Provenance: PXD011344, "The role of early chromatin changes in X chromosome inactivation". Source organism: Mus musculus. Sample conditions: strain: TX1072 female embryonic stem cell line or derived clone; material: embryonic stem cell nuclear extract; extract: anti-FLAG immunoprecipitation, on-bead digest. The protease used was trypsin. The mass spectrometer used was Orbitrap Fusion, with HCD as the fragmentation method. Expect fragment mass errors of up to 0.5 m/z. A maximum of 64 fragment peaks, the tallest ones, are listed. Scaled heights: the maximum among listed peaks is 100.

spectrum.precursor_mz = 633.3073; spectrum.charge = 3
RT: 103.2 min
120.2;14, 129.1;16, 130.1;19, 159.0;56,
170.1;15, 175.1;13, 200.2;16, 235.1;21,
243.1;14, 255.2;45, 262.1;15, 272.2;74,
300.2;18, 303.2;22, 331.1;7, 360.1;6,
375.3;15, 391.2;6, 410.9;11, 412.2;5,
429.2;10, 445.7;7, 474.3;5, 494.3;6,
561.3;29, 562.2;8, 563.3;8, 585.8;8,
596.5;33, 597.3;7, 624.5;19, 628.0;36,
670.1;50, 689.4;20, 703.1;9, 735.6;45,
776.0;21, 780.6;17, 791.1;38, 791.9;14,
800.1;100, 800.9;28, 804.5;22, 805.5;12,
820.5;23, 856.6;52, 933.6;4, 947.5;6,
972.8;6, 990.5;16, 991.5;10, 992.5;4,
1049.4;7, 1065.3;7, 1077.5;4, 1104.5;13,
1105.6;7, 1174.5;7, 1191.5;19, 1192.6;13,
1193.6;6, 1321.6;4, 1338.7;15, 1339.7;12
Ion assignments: 175.1 = y1, 262.1 = y2, 375.3 = y3, 561.3 = y4, 689.4 = y5, 804.5 = y6, 990.5 = y7, 331.1 = y7+++, 1104.5 = y8, 596.5 = y9++, 1338.7 = y10, 670.1 = y10++, 735.6 = y11++, 800.1 = y12++, 856.6 = y13++, 300.2 = b2, 429.2 = b3, 1174.5 = y9-NH3, 1321.6 = y10-NH3, 791.1 = y12-H2O++, 412.2 = b3-NH3, 445.7 = b7-H2O++, 1077.5 = b8-NH3, 272.2 = a2, 1191.5 = y9 or b9-H2O, 120.2 = Imm-F, 159.0 = Imm-W, 562.2 = y4 M+1, 805.5 = y6 M+1, 991.5 = y7 M+1, 1105.6 = y8 M+1, 1339.7 = y10 M+1
Peptide call: WLEMFSNWDKWLSR (almost certain, 99%)
Molecular formula: C90H124N22O22S; Theoretical neutral mass: 1896.8981 Da; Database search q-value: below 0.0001; Source protein: TBC1 domain family member 10B (Tbc1d10b, Q8BHL3); Position in protein: 321-334; Measured neutral mass: 1896.900 Da; Residues the ladder does not order: none